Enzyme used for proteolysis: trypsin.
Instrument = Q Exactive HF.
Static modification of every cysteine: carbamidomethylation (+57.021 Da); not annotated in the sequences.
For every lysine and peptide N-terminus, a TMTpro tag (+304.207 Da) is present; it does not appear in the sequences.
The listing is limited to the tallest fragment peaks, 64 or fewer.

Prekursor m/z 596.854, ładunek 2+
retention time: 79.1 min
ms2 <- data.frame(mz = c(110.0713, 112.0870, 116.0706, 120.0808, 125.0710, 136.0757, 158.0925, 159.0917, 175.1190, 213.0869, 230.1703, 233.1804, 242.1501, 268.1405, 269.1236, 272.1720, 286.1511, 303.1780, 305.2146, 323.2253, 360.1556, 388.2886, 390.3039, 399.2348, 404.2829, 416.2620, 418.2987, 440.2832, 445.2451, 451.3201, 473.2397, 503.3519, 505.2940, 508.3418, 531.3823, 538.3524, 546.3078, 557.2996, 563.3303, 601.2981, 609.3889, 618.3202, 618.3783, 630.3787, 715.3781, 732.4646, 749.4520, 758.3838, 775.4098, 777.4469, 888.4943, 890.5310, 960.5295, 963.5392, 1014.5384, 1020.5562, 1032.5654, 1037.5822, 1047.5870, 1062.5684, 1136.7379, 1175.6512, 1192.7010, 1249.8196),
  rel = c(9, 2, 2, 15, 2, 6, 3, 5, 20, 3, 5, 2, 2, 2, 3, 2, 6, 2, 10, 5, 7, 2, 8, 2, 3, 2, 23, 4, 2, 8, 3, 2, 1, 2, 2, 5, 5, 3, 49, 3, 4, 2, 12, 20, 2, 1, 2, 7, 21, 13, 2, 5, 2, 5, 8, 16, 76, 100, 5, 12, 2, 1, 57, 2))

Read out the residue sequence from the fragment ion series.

The precursor, m/z 596.854 with charge state 2+, has neutral mass 1191.693 Da.

y-ion series, C-terminus onward, starting at 19.018 (water plus a proton):
y1 175.1190: +156.1012 = R
y2 303.1780: +128.0590 = Q
y3 416.2620: +113.0840 = L/I
y4 563.3303: +147.0683 = F
y6 775.4098: +212.0795 = possibly D + P (order not shown)
Beyond the last y ion, up to the whole peptide (MH+): 417.29 = L/I with the terminal +304.21

The b ions, taken from the N-terminus, build up from a proton (1.007):
b1 418.2987: +417.2914 = L/I with the terminal +304.21
b3 630.3787: +212.0800 = possibly D + P (order not shown)
b4 777.4469: +147.0682 = F
b5 890.5310: +113.0841 = L/I
What is left from the last b ion to MH+ less water: 284.16 = possibly Q + R (order not shown)

What the steps support is L[212.0800]FLQR; they leave the rest open. Leu and Ile weigh the same, so both are written L.

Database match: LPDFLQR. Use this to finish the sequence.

212.0800 Da is PD, whose residues add up to 212.080.
Total: 1191.694 Da calculated, 1191.693 Da from the precursor.

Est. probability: 99%
Fragment ions:
* 112.09 = immonium R-NH3
* 120.08 = immonium F
* 158.09 = y1-NH3+
* 175.12 = y1+
* 286.15 = y2-NH3+
* 303.18 = y2+
* 305.21 = cleaved tag
* 360.16 = int PDF
* 390.30 = a1+
* 399.23 = y3-NH3+
* 416.26 = y3+
* 418.30 = b1+
* 473.24 = int PDFL
* 546.31 = y4-NH3+
* 563.33 = y4+
* 601.30 = int PDFLQ
* 630.38 = b3+
* 749.45 = a4+
* 758.38 = y6-NH3+
* 775.41 = y6+
* 777.45 = b4+
* 890.53 = b5+
* 1192.70 = prec+